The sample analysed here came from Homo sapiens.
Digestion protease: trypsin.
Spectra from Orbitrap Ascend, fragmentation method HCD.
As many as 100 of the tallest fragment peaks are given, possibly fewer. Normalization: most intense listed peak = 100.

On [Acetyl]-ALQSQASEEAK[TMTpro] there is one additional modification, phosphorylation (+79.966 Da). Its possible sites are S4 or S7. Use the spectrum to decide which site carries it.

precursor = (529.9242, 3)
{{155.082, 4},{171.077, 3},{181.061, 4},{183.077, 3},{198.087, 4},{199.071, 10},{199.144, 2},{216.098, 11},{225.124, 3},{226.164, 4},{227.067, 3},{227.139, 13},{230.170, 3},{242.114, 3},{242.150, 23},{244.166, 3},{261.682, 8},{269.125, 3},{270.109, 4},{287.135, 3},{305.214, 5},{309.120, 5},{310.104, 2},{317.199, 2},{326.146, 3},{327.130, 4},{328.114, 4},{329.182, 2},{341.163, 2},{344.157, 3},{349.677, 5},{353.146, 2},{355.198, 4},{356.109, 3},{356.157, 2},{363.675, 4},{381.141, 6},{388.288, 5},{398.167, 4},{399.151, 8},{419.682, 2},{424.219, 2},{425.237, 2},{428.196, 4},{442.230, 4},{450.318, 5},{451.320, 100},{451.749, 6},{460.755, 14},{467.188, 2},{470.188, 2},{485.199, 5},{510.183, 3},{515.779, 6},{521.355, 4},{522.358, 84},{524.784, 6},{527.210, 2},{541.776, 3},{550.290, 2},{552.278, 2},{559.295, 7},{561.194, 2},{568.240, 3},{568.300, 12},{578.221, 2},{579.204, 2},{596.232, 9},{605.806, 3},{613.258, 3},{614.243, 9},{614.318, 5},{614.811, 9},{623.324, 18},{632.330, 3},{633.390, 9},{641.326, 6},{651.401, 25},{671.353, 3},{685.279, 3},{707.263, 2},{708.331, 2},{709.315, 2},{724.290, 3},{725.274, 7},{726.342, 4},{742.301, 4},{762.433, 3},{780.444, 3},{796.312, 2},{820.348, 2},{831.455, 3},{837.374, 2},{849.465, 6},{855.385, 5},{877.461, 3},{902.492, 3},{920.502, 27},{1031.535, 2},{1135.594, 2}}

S7 fits b4 at 442.230 and b6 at 641.326; the alternative, S4, fails to. Localized to S7: [Acetyl]-ALQSQAS[Phospho]EEAK[TMTpro].

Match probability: 99%
Assignments: 198.087 = internal QS-H2O; 199.144 = a2; 216.098 = internal QS; 226.164 = y1++; 227.139 = b2; 242.150 = internal LQ; 261.682 = y2++; 269.125 = internal SQA-H2O; 287.135 = internal SQA; 305.214 = whole tag; 317.199 = y3-H2O++; 326.146 = internal QSQ-H2O; 329.182 = internal LQS; 344.157 = internal QSQ; 355.198 = b3; 424.219 = b4-H2O; 425.237 = y5-H3PO4++; 442.230 = b4; 451.320 = y1; 460.755 = y6-H3PO4++; 522.358 = y2; 524.784 = y7-H3PO4++; 552.278 = b5-H2O; 568.300 = y8-H3PO4++; 632.330 = y9-H3PO4++; 633.390 = y3-H2O; 641.326 = b6; 651.401 = y3; 762.433 = y4-H2O; 780.444 = y4; 849.465 = y5-H3PO4; 920.502 = y6-H3PO4; 1135.594 = y8-H3PO4